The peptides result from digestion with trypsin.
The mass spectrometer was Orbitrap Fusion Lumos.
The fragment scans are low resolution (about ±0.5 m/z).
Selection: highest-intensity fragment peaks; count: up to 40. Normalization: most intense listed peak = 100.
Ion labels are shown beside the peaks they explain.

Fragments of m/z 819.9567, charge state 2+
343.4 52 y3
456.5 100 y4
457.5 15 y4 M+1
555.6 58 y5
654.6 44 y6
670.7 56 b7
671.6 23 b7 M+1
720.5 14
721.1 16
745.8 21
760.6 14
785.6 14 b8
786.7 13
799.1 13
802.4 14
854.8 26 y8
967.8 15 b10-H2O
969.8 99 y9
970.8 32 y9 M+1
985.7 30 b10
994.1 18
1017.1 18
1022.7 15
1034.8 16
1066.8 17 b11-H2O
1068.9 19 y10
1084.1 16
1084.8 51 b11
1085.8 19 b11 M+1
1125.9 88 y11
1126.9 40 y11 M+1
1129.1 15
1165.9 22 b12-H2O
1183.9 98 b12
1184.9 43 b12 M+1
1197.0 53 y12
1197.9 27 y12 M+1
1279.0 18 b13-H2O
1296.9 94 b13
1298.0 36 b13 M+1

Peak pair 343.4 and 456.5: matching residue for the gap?
Observed 113.1, residue mass 113.1, matched to leucine or isoleucine (L/I).

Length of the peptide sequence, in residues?
It has 16 residues.

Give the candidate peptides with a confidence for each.
1) VDDIAGVDSLVVLPAR | 0.99